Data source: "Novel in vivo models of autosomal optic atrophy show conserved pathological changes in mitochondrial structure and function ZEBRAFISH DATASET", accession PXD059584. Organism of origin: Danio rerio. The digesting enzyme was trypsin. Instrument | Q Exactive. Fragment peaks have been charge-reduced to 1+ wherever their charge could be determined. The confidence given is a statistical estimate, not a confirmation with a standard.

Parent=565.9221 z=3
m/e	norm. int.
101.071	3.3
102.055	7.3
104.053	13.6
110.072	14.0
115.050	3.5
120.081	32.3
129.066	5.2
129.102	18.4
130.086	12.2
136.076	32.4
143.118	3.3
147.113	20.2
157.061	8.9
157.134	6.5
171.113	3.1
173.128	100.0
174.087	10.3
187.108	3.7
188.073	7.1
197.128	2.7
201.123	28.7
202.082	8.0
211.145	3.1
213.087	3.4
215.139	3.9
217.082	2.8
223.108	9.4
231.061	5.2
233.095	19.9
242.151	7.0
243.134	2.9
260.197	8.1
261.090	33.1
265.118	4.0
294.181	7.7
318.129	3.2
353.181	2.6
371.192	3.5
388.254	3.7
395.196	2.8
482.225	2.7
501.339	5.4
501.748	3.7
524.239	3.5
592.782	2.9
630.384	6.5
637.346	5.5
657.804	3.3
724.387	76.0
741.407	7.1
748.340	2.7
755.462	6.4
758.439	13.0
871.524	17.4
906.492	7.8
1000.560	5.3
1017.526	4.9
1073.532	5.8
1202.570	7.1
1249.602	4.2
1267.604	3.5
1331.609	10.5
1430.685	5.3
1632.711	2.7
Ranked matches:
#1 NSYEEALDHLETM[+15.9949]K (prob. 99%)
Modifications: oxidation on M13 | Precursor error: -0.8 ppm | Share of listed intensity explained: 26% | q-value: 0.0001 | Species: Danio rerio | Neutral mass: 1694.744 Da
Peaks accounted for: 102.055 = immonium E, 104.053 = immonium M, 110.072 = immonium H, 129.102 = y1-H2O, 130.086 = y1-NH3, 136.076 = immonium Y, 147.113 = y1, 174.087 = a2, 202.082 = b2, 395.196 = y3, 501.748 = y8^2, 524.239 = y4, 592.782 = y10-H2O^2, 657.804 = y11-NH3^2, 1073.532 = y9, 1202.570 = y10, 1331.609 = y11, 1430.685 = y12-CH4SO